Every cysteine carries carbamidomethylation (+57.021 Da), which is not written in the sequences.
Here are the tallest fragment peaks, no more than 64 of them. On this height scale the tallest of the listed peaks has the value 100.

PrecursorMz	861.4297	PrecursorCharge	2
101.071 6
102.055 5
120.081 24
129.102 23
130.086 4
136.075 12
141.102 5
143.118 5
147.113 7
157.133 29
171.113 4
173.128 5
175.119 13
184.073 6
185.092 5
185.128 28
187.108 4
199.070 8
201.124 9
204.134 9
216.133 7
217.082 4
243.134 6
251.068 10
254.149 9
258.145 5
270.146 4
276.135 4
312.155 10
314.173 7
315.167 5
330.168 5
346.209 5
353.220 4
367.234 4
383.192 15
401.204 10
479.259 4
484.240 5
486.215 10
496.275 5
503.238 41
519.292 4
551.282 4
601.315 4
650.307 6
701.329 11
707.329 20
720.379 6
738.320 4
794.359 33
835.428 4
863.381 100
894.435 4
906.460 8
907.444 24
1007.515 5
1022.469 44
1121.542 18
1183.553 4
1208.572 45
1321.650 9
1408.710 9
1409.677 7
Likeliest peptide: ALESLSVDLSGFPACR
Chance of being right: 0.99
Also possible: -
Error: -0.3 ppm; Share of listed intensity explained: 58%; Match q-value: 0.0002; From protein: Nitrogen regulatory protein P-II (D9Q98_002472, A0A9D4YZB1); Species: Chlorella vulgaris; Order not shown by the fragments: A1-L2, P13-C15
Annotated peaks:
imm(E): 102.055
imm(F): 120.081
a2: 157.133
int SL-28: 173.128
y1: 175.119
b2: 185.128
int SV: 187.108
int ES-18: 199.070
int SL: 201.124
int ES: 217.082
int LE: 243.134
int LSG: 258.145
int LES-18: 312.155
b3: 314.173
int LES: 330.168
b4-18: 383.192
b4: 401.204
y4-17: 486.215
b5-18: 496.275
y4: 503.238
b6: 601.315
y5: 650.307
y6: 707.329
y7: 794.359
y8: 907.444
y9: 1022.469
y10: 1121.542
y11: 1208.572
y12: 1321.650

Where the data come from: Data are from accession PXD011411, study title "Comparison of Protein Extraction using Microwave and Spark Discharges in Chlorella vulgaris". The sample was sourced from Chlorella vulgaris. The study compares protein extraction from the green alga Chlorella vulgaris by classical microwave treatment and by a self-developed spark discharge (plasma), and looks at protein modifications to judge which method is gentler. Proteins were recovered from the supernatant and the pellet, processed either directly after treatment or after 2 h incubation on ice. Conditions of this sample: material: whole cells; treatment: spark discharge; extract: pellet; time: directly processed. Cleavage enzyme: trypsin. Which instrument and fragmentation? Q Exactive and HCD.